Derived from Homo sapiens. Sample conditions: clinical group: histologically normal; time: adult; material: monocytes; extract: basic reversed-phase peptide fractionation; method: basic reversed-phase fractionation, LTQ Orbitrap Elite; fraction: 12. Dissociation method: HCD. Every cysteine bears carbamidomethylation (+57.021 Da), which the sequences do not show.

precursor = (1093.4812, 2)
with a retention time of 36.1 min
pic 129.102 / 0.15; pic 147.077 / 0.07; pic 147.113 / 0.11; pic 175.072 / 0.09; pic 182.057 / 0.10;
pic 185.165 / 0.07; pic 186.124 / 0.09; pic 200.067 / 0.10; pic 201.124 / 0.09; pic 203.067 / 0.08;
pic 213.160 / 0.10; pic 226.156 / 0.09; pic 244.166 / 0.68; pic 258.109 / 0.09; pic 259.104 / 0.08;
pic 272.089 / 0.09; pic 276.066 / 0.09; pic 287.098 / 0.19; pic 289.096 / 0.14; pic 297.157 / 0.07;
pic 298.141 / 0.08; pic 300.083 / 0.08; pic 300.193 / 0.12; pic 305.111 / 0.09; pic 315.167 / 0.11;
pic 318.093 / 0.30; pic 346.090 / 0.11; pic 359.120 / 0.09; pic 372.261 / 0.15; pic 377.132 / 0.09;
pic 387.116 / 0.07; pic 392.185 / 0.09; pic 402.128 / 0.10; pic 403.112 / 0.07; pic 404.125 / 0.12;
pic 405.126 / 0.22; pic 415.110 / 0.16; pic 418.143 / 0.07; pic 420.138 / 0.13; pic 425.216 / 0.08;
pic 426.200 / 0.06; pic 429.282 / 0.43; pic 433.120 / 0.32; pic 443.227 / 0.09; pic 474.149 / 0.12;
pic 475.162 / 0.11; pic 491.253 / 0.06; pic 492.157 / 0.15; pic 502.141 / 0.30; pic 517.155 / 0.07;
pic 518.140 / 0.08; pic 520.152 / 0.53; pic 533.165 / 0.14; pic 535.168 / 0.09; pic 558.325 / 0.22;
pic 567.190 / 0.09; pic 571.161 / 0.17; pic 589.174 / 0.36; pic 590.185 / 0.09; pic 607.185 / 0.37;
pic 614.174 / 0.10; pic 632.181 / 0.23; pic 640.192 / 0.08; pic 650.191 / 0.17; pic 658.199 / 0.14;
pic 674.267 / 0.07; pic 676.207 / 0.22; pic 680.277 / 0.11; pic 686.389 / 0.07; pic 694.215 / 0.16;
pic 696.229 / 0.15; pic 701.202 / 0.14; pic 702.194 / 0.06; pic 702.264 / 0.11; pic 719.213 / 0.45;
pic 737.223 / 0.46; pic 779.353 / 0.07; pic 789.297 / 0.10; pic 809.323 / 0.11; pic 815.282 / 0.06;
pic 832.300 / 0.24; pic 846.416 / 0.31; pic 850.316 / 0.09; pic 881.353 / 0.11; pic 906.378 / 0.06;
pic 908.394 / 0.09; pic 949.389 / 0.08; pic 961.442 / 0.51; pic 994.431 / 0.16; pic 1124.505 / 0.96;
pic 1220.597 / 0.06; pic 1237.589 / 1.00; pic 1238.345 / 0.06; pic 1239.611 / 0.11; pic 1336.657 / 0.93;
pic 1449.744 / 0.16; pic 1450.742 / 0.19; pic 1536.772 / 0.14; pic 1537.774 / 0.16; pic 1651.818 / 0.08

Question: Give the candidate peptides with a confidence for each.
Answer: [+43.0058]-SSSDDDSIVLYDCQEGKPK 0.99

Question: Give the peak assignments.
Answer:
y1 147.113
y2 244.166
y3 372.261
y4 429.282
y5 558.325
y6 686.389
y7 846.416
y8 961.442
y9 1124.505
y10 1237.589
y11 1336.657
y12 1449.744
y13 1536.772
y14 1651.818
b3 305.111
b4 420.138
b5 535.168
b6 650.191
b7 737.223
b8 850.316
y1-H2O 129.102
y2-H2O 226.156
b2-H2O 200.067
b3-H2O 287.098
b4-H2O 402.128
b5-H2O 517.155
b6-H2O 632.181
b7-H2O 719.213
b8-H2O 832.300
int. SS-CO 147.077
int. SS 175.072
int. IV-CO 185.165
int. GK 186.124
int. SI 201.124
int. SD 203.067
int. IV 213.160
int. QE 258.109
int. DC 276.066
int. CQ 289.096
int. EGK-H2O 297.157
int. SDD-H2O 300.083
int. SIV 300.193
int. EGK 315.167
int. SDD 318.093
int. DDD 346.090
int. LYD 392.185
int. DCQ 404.125
int. SSDD 405.126
int. CQE 418.143
int. SDDD 433.120
int. QEGK 443.227
int. CQEG 475.162
int. VLYD 491.253
int. DCQE 533.165
int. YDCQ 567.190
y12 iso1 1450.742
y13 iso1 1537.774

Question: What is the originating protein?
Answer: WD repeat-containing protein 82 (WDR82, Q6UXN9), residues 38 to 56.